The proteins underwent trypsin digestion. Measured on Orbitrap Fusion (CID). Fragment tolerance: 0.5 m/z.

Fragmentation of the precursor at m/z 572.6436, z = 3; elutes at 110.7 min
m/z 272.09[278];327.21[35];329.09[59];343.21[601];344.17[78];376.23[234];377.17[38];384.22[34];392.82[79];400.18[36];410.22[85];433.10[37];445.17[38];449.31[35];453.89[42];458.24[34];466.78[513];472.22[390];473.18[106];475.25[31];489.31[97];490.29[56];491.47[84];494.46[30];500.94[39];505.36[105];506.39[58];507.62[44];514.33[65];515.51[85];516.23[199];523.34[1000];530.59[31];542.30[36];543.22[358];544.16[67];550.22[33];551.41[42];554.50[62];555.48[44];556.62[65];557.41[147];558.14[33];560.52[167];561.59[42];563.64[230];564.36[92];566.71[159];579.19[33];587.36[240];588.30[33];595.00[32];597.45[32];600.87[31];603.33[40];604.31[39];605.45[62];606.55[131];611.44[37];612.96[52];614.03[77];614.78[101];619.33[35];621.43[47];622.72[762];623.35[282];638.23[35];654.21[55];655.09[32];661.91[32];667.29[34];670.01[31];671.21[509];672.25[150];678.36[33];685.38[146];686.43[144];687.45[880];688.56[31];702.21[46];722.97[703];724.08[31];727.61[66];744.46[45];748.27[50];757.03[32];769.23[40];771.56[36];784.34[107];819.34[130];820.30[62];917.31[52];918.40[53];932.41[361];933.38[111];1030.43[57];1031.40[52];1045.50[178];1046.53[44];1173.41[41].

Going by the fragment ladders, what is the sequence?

The precursor at m/z 572.6436, charge 3+, has a neutral mass of 1714.909 Da.

The y series is read from the C-terminus and starts from water plus a proton (19.018):
y2 272.09: +253.07 = perhaps P + R (order unknown)
y3 343.21: +71.12 = A
y4 472.22: +129.01 = E
y5 543.22: +71.00 = A
y6 671.21: +127.99 = Q
y7 784.34: +113.13 = L/I
Last y -> MH+ (whole peptide): 931.58 = a gap, left open

b series | from N-terminus | start H+ (1.007):
b(n) 619.33: +618.32 = a gap, left open
b(n) 748.27: +128.94 = E
b(n) 819.34: +71.07 = A
b(n) 932.41: +113.07 = L/I
b(n) 1045.50: +113.09 = L/I

These singly charged ions give only part of the sequence: <gap 618.32>EALLQAEA<gap 253.07>. Mass does not tell L from I, so L stands for either.

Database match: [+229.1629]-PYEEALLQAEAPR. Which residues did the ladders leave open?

[+229.1629]-PYE weighs 618.322, for the gap of 618.32.
PR weighs 253.154, for the gap of 253.07.
Its calculated mass is 1714.909 Da, and the precursor gives 1714.909.

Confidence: 0.99
Peak annotations: b7^2 523.34; b10^2 687.45; b9^2 622.72; b11^2 722.97; y3 343.21; b6^2 466.78; y6 671.21; y4 472.22; b6 932.41; y5 543.22; y2 272.09; b8^2 587.36; b7 1045.50; precursor-H2O^3 566.71; y6 13C 672.25; b5 819.34; b6 13C 933.38; y7 784.34; y4 13C 473.18; b5^2 410.22; y5 13C 544.16; b5 13C 820.30; b4 748.27; b7 13C 1046.53; y8^2 449.31; b3 619.33